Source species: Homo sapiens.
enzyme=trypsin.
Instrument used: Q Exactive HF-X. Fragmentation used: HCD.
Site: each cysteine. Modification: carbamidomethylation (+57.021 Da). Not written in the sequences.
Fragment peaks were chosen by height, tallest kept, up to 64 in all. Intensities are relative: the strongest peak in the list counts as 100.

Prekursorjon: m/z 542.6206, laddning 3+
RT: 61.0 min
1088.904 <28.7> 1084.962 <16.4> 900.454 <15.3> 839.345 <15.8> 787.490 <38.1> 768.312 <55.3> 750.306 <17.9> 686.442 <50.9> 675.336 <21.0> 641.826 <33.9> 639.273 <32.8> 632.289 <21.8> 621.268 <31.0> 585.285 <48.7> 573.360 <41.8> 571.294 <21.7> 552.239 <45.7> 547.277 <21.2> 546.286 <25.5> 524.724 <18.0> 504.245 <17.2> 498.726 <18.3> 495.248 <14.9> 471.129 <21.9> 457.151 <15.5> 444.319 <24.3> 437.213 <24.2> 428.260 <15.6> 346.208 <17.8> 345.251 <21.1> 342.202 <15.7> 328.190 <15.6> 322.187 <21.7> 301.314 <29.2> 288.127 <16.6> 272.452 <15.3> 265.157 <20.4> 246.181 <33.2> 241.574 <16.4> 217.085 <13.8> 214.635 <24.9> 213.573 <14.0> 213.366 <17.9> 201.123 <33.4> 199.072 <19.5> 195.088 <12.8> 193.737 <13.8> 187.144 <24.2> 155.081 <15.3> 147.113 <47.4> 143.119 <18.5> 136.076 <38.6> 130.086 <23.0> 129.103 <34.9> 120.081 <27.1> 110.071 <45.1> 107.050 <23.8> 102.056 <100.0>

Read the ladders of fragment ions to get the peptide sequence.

The precursor m/z of 542.6206 at charge 3+ translates to a neutral mass of 1624.840 Da.

y series (read from the C-terminus; start 19.018, water plus a proton):
y1 147.113: +128.095 = K
y2 246.181: +99.068 = V
y3 345.251: +99.070 = V
y4 444.319: +99.068 = V
y5 573.360: +129.041 = E
y6 686.442: +113.082 = L/I
y7 787.490: +101.048 = T
Difference between MH+ and the last y ion: 838.36 = a gap that this step does not resolve

The b ladder begins at 1.007 (a proton) and is read from the N-terminus:
b2 195.088: +194.081 = a gap that could be G + H
b4 437.213: +242.125 = a gap that could be E + L/I, or K + N
b5 552.239: +115.026 = D
b6 639.273: +87.034 = S
b7 768.312: +129.039 = E
b8 839.345: +71.033 = A

So far the sequence reads {194.081}{242.125}DSEATLEVVVK, with masses in place of the unread parts. L stands for leucine or isoleucine, which have the same mass.

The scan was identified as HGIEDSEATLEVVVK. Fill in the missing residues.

194.081 Da is HG, whose residues add up to 194.080.
242.125 Da is IE, whose residues add up to 242.127.
Peptide mass: 1624.831 Da (calculated).

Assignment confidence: 99%
Fragment annotation: 102.056 (imm. E); 768.312 (b7); 686.442 (y6); 147.113 (y1); 552.239 (b5); 110.071 (imm. H); 573.360 (y5); 787.490 (y7); 129.103 (y1-H2O); 246.181 (y2); 639.273 (b6); 621.268 (b6-H2O); 444.319 (y4); 437.213 (b4); 130.086 (y1-NH3); 632.289 (b12-H2O 2+); 345.251 (y3); 750.306 (b7-H2O); 839.345 (b8); 342.202 (int. LEV); 195.088 (b2)